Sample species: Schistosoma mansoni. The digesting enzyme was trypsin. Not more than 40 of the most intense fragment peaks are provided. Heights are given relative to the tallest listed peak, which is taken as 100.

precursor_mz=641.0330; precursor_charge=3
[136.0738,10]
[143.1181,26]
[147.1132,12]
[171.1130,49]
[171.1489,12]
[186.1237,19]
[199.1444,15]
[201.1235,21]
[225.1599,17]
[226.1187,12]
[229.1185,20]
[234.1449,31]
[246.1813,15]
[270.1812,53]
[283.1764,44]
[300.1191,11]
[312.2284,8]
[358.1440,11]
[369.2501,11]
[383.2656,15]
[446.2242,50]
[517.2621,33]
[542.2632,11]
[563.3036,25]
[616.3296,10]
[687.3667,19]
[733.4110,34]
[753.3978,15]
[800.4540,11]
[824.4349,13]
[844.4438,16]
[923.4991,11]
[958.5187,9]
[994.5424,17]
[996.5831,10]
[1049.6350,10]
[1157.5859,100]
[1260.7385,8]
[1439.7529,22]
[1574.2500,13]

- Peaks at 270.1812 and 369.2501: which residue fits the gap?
  The peaks are 99.0689 apart, matching valine (V) with residue mass 99.0684.

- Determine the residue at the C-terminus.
  Lysine, symbol K.

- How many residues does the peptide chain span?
  The peptide is 19 residues long.

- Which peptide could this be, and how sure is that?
  VAVVLPGKPMEIAVAPDSK
Match probability: 99%

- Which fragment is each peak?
  - a2+, 143.12
- y1+, 147.11
- b2+, 171.11
- int(VV-CO), 171.15
- int(GK), 186.12
- int(VV), 199.14
- y2+, 234.14
- b3+, 270.18
- int(PGK), 283.18
- int(PDS), 300.12
- int(VVL), 312.23
- int(PME), 358.14
- b4+, 369.25
- int(AVVL), 383.27
- y4+, 446.22
- y5+, 517.26
- int(PMEIA), 542.26
- y6+, 616.33
- y7+, 687.37
- y8+, 800.45
- y11+, 1157.59
- y14+, 1439.75

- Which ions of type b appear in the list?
  b2, b3 and b4.

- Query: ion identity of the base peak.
  m/z 1157.5859 represents y11+, namely the last 11 residues (PMEIAVAPDSK), charge 1+.

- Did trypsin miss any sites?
  No missed cleavages.

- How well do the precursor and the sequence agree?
  Against the calculated m/z of 641.0324, the error is +0.9 ppm.